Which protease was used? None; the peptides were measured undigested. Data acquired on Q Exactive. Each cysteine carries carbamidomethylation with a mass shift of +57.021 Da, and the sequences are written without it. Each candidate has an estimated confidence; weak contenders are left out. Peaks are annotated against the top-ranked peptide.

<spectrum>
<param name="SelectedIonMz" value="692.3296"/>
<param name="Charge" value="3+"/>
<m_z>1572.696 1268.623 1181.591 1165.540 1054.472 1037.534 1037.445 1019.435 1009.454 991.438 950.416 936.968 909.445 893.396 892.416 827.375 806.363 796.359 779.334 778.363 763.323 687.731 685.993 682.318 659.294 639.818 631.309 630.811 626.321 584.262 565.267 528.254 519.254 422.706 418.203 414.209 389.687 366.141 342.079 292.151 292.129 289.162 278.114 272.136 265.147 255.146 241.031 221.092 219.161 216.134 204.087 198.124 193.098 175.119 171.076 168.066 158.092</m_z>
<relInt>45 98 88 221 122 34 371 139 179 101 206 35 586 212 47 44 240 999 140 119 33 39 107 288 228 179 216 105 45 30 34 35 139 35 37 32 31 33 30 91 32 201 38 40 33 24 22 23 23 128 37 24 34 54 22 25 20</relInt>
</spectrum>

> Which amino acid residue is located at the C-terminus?
R = arginine.

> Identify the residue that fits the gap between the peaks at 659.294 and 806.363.
Spacing 147.069 -> phenylalanine (F), residue mass 147.068.

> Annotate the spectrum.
[(175.119, "y1 +R"), (414.209, "b4"), (528.254, "b5 +N"), (659.294, "b6 +M"), (806.363, "b7 +F"), (893.396, "b8 +S"), (950.416, "b9 +G"), (1037.445, "b10 +S"), (1165.540, "b11 +K"), (639.818, "b12++ +I"), (778.363, "b14++ +NY"), (158.092, "y1-NH3"), (272.136, "y2-H2O"), (779.334, "y6-H2O"), (892.416, "y7-H2O"), (1019.435, "b10-H2O"), (630.811, "b12-H2O++"), (631.309, "b12-NH3++"), (1009.454, "a10"), (292.129, "internal FSG")]

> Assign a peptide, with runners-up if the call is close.
1) AARDNMFSGSKINYTEDR (confidence 90%)

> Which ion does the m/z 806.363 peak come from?
The signal at m/z 806.363 is annotated b7: the first 7 residues (AARDNMF), charge 1+.

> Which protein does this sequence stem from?
Glucose-6-phosphate isomerase (Gpi1, B2RXT5, Mus musculus), residues 79 to 96.

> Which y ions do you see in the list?
y1.